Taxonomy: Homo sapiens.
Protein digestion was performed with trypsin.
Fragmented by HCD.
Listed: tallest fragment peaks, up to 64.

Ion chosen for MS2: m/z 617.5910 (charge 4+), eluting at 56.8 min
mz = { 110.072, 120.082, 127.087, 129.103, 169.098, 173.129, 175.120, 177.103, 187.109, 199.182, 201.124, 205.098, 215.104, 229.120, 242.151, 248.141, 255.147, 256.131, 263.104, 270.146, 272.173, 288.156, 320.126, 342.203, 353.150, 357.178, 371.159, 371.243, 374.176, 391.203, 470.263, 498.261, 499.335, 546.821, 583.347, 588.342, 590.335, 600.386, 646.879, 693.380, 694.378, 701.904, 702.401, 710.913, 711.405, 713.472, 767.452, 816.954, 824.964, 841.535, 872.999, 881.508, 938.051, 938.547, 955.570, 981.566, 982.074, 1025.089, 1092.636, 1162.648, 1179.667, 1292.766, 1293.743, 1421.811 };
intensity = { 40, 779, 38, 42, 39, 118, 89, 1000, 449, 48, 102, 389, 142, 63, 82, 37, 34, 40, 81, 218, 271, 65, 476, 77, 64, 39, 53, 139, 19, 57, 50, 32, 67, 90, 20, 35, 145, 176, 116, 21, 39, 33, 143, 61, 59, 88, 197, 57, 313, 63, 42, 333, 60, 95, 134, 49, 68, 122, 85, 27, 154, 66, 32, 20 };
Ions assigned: 175.120 (y1), 272.173 (y2), 371.243 (y3), 499.335 (y4), 600.386 (y5), 713.472 (y6), 841.535 (y7), 955.570 (y8), 1092.636 (y9), 546.821 (y9(2+)), 1179.667 (y10), 590.335 (y10(2+)), 646.879 (y11(2+)), 710.913 (y12(2+)), 767.452 (y13(2+)), 824.964 (y14(2+)), 881.508 (y15(2+)), 938.051 (y16(2+)), 981.566 (y17(2+)), 1025.089 (y18(2+)), 205.098 (b2), 320.126 (b3), 255.147 (y2-17), 938.547 (y8-17), 1162.648 (y10-17), 701.904 (y12-18(2+)), 702.401 (y12-17(2+)), 872.999 (y15-17(2+)), 177.103 (a2), 169.098 (int(VS-18)), 173.129 (int(SI-28)), 187.109 (int(VS)), 201.124 (int(SI)), 215.104 (int(DV)), 229.120 (int(LD)), 242.151 (int(LQ)), 263.104 (int(FD)), 270.146 (int(SSI-18)), 288.156 (int(SSI)), 342.203 (int(ILD)), 357.178 (int(DLQ)), 470.263 (int(LDLQ)), 110.072 (imm. H), 120.082 (imm. F), 982.074 (y17(2+) iso1)
Possible identities:
  GFDVSSILDLQLSHNQLTKVPR - very strong, 99%
PTMs: none
Calculated mass: 2466.3231 Da
Error: +4.8 ppm
Share of listed intensity explained: 90%
Cleavages seen: 20 of 21
Observed mass: 2466.335 Da
Residues whose order the peaks leave open: G1-F2